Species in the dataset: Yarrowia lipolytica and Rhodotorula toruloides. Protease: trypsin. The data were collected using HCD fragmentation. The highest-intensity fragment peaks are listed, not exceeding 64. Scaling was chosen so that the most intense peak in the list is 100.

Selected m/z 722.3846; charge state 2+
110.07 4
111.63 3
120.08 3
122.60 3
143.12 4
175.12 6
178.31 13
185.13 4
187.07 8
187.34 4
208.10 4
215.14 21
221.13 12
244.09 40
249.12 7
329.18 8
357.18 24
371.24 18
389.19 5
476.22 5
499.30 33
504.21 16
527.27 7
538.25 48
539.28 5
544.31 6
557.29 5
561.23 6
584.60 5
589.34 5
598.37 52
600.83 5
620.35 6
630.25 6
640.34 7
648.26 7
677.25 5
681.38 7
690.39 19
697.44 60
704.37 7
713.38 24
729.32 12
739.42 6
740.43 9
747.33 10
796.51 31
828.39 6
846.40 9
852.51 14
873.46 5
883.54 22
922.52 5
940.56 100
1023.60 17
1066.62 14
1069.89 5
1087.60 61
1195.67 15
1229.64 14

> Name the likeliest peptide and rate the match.
1. DAGLM[+15.9949]GSVVVQRPV, firm

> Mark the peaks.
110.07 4 ?
111.63 3 ?
120.08 3 ?
122.60 3 ?
143.12 4 ?
175.12 6 ?
178.31 13 ?
185.13 4 ?
187.07 8 b2
187.34 4 ?
208.10 4 ?
215.14 21 y2
221.13 12 ?
244.09 40 b3
249.12 7 ?
329.18 8 a4
357.18 24 b4
371.24 18 y3
389.19 5 internal AGLM[+15.9949]
476.22 5 ?
499.30 33 y4
504.21 16 b5
527.27 7 ?
538.25 48 ?
539.28 5 ?
544.31 6 y10^2
557.29 5 ?
561.23 6 b6
584.60 5 ?
589.34 5 ?
598.37 52 y5
600.83 5 y11^2
620.35 6 y12-H2O^2
630.25 6 b7-H2O
640.34 7 ?
648.26 7 b7
677.25 5 ?
681.38 7 ?
690.39 19 prec-CH4SO^2
697.44 60 y6
704.37 7 ?
713.38 24 prec-H2O^2
729.32 12 b8-H2O
739.42 6 ?
740.43 9 ?
747.33 10 b8
796.51 31 y7
828.39 6 b9-H2O
846.40 9 b9
852.51 14 ?
873.46 5 ?
883.54 22 y8
922.52 5 ?
940.56 100 y9
1023.60 17 ?
1066.62 14 ?
1069.89 5 ?
1087.60 61 y10
1195.67 15 ?
1229.64 14 b12